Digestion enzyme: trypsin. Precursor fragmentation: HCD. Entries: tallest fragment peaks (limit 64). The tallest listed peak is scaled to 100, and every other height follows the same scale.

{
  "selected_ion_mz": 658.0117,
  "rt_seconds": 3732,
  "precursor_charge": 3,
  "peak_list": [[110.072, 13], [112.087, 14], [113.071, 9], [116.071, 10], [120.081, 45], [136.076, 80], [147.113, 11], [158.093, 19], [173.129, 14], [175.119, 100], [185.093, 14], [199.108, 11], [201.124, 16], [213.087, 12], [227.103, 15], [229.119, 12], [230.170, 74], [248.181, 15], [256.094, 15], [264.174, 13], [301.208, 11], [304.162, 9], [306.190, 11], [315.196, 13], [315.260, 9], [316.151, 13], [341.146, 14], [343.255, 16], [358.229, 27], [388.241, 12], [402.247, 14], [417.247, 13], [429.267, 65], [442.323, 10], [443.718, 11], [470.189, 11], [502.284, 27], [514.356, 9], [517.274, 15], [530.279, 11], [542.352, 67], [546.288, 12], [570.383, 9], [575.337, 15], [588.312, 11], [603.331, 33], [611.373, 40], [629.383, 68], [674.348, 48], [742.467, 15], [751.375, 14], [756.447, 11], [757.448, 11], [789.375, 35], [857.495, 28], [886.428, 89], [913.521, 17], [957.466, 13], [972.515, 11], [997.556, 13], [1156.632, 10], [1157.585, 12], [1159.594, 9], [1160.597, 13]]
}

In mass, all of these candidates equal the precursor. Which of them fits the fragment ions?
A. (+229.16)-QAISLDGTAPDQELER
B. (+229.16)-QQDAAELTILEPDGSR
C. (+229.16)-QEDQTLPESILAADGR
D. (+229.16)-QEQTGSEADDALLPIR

Candidate A, (+229.16)-QAISLDGTAPDQELER.

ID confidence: confident
Peak labels: 112.087 -> immonium R-NH3, 158.093 -> y1-NH3, 173.129 -> internal-IS-CO, 175.119 -> y1, 185.093 -> internal-PD-CO, 201.124 -> internal-IS, 213.087 -> internal-PD, 229.119 -> internal-LD, 230.170 -> intact tag, 304.162 -> y2, 316.151 -> internal-SLD, 341.146 -> internal-PDQ, 358.229 -> b1, 417.247 -> y3, 429.267 -> b2, 443.718 -> y7++, 470.189 -> internal-PDQE, 514.356 -> a3, 542.352 -> b3, 546.288 -> y4, 611.373 -> b4-H2O, 629.383 -> b4, 674.348 -> y5, 742.467 -> b5, 789.375 -> y6, 857.495 -> b6, 886.428 -> y7, 957.466 -> y8, 997.556 -> b8-H2O